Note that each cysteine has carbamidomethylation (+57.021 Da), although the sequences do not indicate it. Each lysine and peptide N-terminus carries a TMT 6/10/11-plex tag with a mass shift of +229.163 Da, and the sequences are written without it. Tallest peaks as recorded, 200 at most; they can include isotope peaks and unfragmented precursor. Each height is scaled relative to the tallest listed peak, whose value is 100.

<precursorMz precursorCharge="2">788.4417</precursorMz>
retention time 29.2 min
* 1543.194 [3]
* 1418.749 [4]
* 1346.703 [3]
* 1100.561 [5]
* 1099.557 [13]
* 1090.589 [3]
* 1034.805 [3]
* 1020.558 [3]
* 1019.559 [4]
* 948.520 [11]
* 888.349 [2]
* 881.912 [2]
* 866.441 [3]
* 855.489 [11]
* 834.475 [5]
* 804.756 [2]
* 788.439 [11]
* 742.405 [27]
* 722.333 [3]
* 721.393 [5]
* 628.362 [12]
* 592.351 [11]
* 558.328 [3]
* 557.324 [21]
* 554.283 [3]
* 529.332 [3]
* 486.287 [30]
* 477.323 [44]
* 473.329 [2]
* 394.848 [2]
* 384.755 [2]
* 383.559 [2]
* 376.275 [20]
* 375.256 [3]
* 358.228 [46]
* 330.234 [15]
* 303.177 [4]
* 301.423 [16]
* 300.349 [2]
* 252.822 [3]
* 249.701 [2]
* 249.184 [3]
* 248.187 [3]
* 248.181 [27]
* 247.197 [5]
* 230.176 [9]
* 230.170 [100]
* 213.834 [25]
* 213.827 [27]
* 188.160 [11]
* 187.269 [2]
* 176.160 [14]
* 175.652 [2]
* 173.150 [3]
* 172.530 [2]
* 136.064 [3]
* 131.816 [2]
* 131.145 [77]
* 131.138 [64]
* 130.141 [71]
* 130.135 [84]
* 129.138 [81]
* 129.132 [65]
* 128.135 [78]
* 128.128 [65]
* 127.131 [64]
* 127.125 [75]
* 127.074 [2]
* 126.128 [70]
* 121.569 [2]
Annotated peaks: 376.28 (y1) | 477.32 (y2) | 592.35 (y3) | 721.39 (y4) | 834.48 (y5) | 948.52 (y6) | 1019.56 (y7) | 1090.59 (y8) | 358.23 (b1) | 486.29 (b2) | 557.32 (b3) | 628.36 (b4) | 742.41 (b5) | 855.49 (b6) | 1099.56 (b8) | 330.23 (a1) | 529.33 (a3) | 788.44 (precursor 2+) | 230.17 (cleaved tag) | 126.13 (reporter ion) | 127.13 (reporter ion) | 127.13 (reporter ion) | 128.13 (reporter ion) | 128.14 (reporter ion) | 129.13 (reporter ion) | 129.14 (reporter ion) | 130.14 (reporter ion) | 130.14 (reporter ion) | 131.14 (reporter ion) | 131.15 (reporter ion) | 558.33 (b3 isotope) | 1020.56 (y7 isotope) | 1100.56 (b8 isotope)
Potential peptides: {"QQAANLEDTK": "near certain"}
Formula: C61[13C]8H116N16[15N]2O23
Precursor mass error: +1.2 ppm
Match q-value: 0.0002
From protein: Roundabout homolog 2 (Robo2, Q7TPD3)
Position in protein: 1355-1364
Measured neutral mass: 1574.869 Da
Residues the ladder does not order: none

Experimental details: The sample was prepared from Mus musculus. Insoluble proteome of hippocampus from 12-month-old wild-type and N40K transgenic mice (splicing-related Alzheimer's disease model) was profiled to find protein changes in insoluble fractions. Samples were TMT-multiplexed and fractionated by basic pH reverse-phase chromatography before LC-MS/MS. Recorded for this sample: run type: fraction series; material: hippocampus; time: 12 months of age; extract: RIPA-insoluble fraction (8 M urea, 2% SDS); tmt mix: wild type and N40K transgenic; fraction: 28. Digested with trypsin. MS instrument: Q Exactive HF | fragmentation: HCD.